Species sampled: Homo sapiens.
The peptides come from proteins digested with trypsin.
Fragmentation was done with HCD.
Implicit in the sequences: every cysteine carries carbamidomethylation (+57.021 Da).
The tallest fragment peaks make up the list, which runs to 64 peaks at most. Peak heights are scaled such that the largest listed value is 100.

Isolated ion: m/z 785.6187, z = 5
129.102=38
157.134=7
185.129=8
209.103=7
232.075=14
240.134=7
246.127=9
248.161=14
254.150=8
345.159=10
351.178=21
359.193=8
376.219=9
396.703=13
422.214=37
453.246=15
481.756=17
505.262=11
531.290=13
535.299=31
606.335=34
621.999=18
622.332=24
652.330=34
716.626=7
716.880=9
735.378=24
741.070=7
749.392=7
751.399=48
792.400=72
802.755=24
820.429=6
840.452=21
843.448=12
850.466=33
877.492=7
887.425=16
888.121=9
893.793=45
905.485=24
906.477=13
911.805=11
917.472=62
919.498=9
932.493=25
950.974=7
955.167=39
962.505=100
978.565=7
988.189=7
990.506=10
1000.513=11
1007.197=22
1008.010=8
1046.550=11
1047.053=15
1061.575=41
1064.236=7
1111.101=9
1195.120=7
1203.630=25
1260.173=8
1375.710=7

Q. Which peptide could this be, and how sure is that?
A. (+43.01)-VAHALAEGLGVIACIGEKLDEREAGITEKVVFEQTK - 0.99

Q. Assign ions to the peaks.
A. 962.505 = b10, 792.400 = b8, 917.472 = y24+++, 751.399 = y6, 893.793 = y23+++, 1061.575 = b11, 955.167 = y25+++, 129.102 = y1-H2O, 422.214 = b4, 652.330 = y5, 606.335 = b6, 850.466 = y7, 535.299 = b5, 932.493 = y16++, 1203.630 = y21++, 622.332 = y16+++ isotope, 905.485 = b9, 735.378 = b7, 802.755 = y21+++, 1007.197 = y27+++, 351.178 = b3, 840.452 = y22+++, 621.999 = y16+++, 481.756 = b10++, 453.246 = b9++, 1047.053 = y18++ isotope, 248.161 = y2, 232.075 = internal AC, 531.290 = b11++, 396.703 = b8++, 505.262 = y4, 1046.550 = y18++, 345.159 = internal IAC, 376.219 = y3, 1260.173 = y22++, 185.129 = internal AL, 359.193 = y3-NH3, 1375.710 = y24++, 157.134 = internal AL-CO, 988.189 = y26+++, 978.565 = y8, 1195.120 = y21-NH3++, 209.103 = internal AH, 877.492 = a9

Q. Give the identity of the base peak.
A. The peak at m/z 962.505 is b10: the first 10 residues (VAHALAEGLG), charge 1+.